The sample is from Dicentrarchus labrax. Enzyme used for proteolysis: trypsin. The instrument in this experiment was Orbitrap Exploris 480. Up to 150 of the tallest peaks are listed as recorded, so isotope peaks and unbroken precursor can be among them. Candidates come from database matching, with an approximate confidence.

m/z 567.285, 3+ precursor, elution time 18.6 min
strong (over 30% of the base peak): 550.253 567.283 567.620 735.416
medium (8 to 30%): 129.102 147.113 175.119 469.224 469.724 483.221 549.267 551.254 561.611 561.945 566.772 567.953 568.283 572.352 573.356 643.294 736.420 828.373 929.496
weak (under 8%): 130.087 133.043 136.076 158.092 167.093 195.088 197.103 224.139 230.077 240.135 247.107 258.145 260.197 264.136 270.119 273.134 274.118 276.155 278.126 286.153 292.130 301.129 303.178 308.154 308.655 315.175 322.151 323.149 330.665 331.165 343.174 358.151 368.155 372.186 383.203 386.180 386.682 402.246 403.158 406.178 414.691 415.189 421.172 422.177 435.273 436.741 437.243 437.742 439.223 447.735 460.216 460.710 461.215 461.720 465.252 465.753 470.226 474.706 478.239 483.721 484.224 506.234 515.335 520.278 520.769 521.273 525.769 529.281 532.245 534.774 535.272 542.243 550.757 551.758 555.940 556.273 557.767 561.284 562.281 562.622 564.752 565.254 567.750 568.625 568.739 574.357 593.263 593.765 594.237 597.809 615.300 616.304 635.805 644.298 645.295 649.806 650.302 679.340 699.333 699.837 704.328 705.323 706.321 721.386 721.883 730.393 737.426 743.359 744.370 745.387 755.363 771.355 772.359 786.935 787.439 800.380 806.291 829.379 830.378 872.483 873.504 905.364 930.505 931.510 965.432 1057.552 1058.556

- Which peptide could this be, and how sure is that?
  GREYHQGHYGLVQR
Match confidence: near certain

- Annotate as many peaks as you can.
  y1 175.12
y2 303.18
y3 402.25
y4 515.34
y5 572.35
y6 735.42
y7 872.48
y7 2+ 436.74
y8 929.50
y8 2+ 465.25
y9 1057.55
y9 2+ 529.28
y10 2+ 597.81
y11 2+ 679.34
b3 343.17
b4 506.23
b5 643.29
b5 2+ 322.15
b6 771.36
b6 2+ 386.18
b7 828.37
b7 2+ 414.69
b8 965.43
b8 2+ 483.22
b9 2+ 564.75
b10 2+ 593.26
b11 2+ 649.81
b12 2+ 699.33
y1-NH3 158.09
y2-NH3 286.15
y9-NH3 2+ 520.77
b2-NH3 197.10
b7-NH3 2+ 406.18
b8-NH3 2+ 474.71
a3 315.18
a4 478.24
a5 615.30
a6 743.36
a7 800.38
prec-H2O 3+ 561.28
prec-NH3 3+ 561.61
prec 3+ 567.28
int GH-CO 167.09
int GH 195.09
int YH-CO 273.13
int YH 301.13
int HQG 323.15
int GHY 358.15
immonium Y 136.08
b6 2+ 13C 386.68
b7 2+ 13C 415.19
y7 2+ 13C 437.24
y7 2+ 13C2 437.74
y8 2+ 13C 465.75
b8 2+ 13C 483.72
b8 2+ 13C2 484.22
y9-NH3 2+ 13C 521.27
prec-NH3 3+ 13C 561.95
prec-NH3 3+ 13C2 562.28
b9 2+ 13C 565.25
prec 3+ 13C 567.62
prec 3+ 13C2 567.95
prec 3+ 13C3 568.28
y5 13C 573.36
y5 13C2 574.36
b10 2+ 13C 593.77
a5 13C 616.30
b5 13C 644.30
b11 2+ 13C 650.30
b12 2+ 13C 699.84
y6 13C 736.42
y6 13C2 737.43
b6 13C 772.36
b7 13C 829.38
b7 13C2 830.38
y8 13C 930.51
y8 13C2 931.51
y9 13C 1058.56

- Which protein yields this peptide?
  Alpha-2-macroglobulin (LOC127362163, A0A8P4KEH9), residues 701 to 714.